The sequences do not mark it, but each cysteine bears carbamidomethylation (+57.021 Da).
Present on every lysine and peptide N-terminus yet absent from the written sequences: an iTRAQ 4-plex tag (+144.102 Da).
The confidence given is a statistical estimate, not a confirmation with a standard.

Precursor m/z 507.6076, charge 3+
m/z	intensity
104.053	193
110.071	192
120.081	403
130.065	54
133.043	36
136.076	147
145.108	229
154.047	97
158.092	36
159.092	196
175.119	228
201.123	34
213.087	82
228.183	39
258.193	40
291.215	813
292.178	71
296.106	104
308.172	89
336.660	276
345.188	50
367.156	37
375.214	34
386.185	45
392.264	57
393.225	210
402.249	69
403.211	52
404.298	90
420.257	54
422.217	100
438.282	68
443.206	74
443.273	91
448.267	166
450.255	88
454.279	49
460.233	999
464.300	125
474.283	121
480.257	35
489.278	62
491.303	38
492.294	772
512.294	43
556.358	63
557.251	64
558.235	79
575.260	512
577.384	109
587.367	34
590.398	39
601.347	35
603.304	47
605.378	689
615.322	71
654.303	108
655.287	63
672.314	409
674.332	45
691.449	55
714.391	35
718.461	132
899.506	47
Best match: FTVLLMPN(+0.98)GPMR
How sure: 0.99
Modified residues: deamidation on N8
Chemical formula: C66[13C]3H113N16[15N]O17S2
Theoretical neutral mass: 1519.8013 Da
Matched intensity: 64%
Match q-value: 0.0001
Neutral mass: 1519.801 Da
Peak assignments:
104.053	193	M immonium
110.071	192	unassigned
120.081	403	F immonium
130.065	54	unassigned
133.043	36	unassigned
136.076	147	unassigned
145.108	229	cleaved tag
154.047	97	unassigned
158.092	36	y1-NH3
159.092	196	unassigned
175.119	228	y1
201.123	34	int(TV)
213.087	82	int(PN(+0.98))
228.183	39	unassigned
258.193	40	unassigned
291.215	813	unassigned
292.178	71	b1
296.106	104	unassigned
308.172	89	unassigned
336.660	276	y6²⁺
345.188	50	unassigned
367.156	37	unassigned
375.214	34	b2-H2O
386.185	45	y3-NH3
392.264	57	unassigned
393.225	210	b2
402.249	69	unassigned
403.211	52	y3
404.298	90	unassigned
420.257	54	unassigned
422.217	100	unassigned
438.282	68	unassigned
443.206	74	y4-NH3
443.273	91	unassigned
448.267	166	unassigned
450.255	88	unassigned
454.279	49	unassigned
460.233	999	y4
464.300	125	a3
474.283	121	b3-H2O
480.257	35	unassigned
489.278	62	unassigned
491.303	38	unassigned
492.294	772	b3
512.294	43	unassigned
556.358	63	unassigned
557.251	64	unassigned
558.235	79	y5-NH3
575.260	512	y5
577.384	109	a4
587.367	34	b4-H2O
590.398	39	unassigned
601.347	35	unassigned
603.304	47	unassigned
605.378	689	b4
615.322	71	y11²⁺
654.303	108	unassigned
655.287	63	y6-NH3
672.314	409	y6
674.332	45	unassigned
691.449	55	unassigned
714.391	35	unassigned
718.461	132	b5
899.506	47	unassigned

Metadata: The sample derives from Mus musculus. Experimental condition: material: sperm; itraq mix: Cmtm4 knockout and wild type. The proteins had been digested by trypsin. The spectra were recorded on Q Exactive.